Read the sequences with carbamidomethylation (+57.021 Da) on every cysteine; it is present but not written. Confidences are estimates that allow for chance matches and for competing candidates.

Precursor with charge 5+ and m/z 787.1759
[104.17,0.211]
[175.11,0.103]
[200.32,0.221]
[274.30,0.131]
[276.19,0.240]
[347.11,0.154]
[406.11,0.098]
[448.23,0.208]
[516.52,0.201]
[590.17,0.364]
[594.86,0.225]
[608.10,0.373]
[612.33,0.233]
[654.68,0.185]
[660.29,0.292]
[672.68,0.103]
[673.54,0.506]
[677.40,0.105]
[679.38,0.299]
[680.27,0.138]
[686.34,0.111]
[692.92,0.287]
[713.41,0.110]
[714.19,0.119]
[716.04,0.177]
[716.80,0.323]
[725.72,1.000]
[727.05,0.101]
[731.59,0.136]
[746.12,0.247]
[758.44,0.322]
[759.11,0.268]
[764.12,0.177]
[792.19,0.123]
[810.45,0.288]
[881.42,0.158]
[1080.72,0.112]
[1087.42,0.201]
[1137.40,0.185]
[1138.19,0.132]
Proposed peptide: IRDEDKESTFGYVHGVSGPVVTACDMAGAAMYELVR isolated at M+1
Posterior probability: 40%
Precursor neutral mass: 3930.843 Da (M+1 peak)
What each peak is:
M immonium	104.17
y1	175.11
y2	274.30
y4	516.52
b5-NH3	612.33
b18^3+	660.29
y5	679.38
y5 isotope	680.27
b20^3+	725.72
b21^3+	758.44
y6	810.45
y7	881.42
y10	1080.72
b20^2+	1087.42
b21^2+	1137.40

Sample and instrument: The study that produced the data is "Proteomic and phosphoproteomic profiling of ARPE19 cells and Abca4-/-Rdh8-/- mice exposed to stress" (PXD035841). The study covers Homo sapiens and Mus musculus. Sample conditions: genotype: Abca4-/-Rdh8-/- double knockout; material: retina. Peptides were produced with trypsin as the protease. Instrument and fragmentation method: Orbitrap Fusion Lumos, HCD. Low-resolution MS/MS; allow 0.5 m/z on fragment masses.